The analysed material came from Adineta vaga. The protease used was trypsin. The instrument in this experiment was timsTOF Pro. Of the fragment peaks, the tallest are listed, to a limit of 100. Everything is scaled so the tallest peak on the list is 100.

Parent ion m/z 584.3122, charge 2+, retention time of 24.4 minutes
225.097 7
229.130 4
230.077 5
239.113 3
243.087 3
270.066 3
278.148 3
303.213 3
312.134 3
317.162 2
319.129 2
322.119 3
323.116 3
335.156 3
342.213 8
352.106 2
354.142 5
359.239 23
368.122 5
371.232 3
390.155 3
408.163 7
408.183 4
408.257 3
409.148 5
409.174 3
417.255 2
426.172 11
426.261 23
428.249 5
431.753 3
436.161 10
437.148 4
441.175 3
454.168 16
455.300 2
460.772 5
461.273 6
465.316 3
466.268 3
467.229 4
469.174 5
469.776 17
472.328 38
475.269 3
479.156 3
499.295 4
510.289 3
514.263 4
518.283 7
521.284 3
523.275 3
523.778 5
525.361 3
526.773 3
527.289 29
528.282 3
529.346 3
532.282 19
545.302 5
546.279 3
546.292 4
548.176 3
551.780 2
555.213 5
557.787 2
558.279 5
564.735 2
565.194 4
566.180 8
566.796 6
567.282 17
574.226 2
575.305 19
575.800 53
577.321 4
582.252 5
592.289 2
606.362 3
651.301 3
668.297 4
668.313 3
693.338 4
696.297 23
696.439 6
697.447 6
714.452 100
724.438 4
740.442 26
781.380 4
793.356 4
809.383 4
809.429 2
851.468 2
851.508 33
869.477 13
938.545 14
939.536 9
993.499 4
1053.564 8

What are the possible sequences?
NDSHELILAR 0.99

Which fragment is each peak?
y6+ 714.452, precursor-NH3++ 575.800, y4+ 472.328, y7+ 851.508, y9++ 527.289, y7++ 426.261, y3+ 359.239, b6+ 696.297, precursor-H2O++ 575.305, y8++ 469.776, b4+ 454.168, y8+ 938.545, a4+ 426.172, b4-H2O+ 436.161, b5-NH3+ 566.180, y3-NH3+ 342.213, y9+ 1053.564, int SH 225.097, y9-H2O++ 518.283, y6-H2O+ 696.439, int SHE 354.142, y8-H2O++ 460.772, b2+ 230.077, b5-H2O+ 565.194, b4-NH3+ 437.148, b9+ 993.499, int SHEL 467.229, b7+ 809.383, a6+ 668.297, y2-NH3+ 229.130, a7+ 781.380, y7-H2O++ 417.255, y4-NH3+ 455.300

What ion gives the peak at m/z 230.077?
The peak at m/z 230.077 is b2+: the first 2 residues (ND), charge 1+.

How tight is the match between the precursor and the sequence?
The calculated m/z is 584.3095, so the error is +4.7 ppm.

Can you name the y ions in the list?
y3, y4, y6, y7, y8 and y9.

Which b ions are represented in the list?
b2, b4, b6, b7 and b9.